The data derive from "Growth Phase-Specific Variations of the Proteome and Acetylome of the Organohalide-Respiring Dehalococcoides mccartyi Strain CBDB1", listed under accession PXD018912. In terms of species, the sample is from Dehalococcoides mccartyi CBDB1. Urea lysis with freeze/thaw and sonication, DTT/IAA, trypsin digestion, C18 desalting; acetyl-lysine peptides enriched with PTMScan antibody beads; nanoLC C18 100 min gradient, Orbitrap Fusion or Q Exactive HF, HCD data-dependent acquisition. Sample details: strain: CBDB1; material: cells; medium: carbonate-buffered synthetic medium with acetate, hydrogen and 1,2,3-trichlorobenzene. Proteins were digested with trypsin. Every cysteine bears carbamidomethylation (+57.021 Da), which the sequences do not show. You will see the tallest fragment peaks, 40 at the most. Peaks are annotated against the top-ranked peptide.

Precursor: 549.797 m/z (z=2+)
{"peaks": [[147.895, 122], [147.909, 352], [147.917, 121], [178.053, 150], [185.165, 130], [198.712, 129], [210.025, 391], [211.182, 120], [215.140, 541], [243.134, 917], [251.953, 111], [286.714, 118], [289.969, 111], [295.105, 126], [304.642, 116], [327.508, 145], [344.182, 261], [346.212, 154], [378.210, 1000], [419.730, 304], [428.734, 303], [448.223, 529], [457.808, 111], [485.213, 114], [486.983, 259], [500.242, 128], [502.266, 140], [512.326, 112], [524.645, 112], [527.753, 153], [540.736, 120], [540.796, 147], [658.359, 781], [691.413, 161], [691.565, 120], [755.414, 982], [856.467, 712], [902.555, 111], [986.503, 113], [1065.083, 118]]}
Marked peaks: 448.223 [y4], 658.359 [y6 +PL], 755.414 [y7 +P], 378.210 [y7 2+], 856.467 [y8 +T], 428.734 [y8 2+], 243.134 [b2 +IE], 344.182 [b3 +T], 691.413 [y7-CH4SO], 346.212 [y7-CH4SO 2+], 419.730 [y8-H2O 2+], 215.140 [a2], 540.796 [p-H2O 2+]
Best hit: IETPPLPGM[Oxidation]K
Match probability: 90%
Modified residues: oxidation on M9; Elemental formula: C49H83N11O15S; Theoretical neutral mass: 1097.5791 Da; Source protein: Phenylalanine--tRNA ligase beta subunit (pheT, Q3ZZD2); Location: 502-511; Stretches of unproven order: I1-E2, P5-L6, P7-K10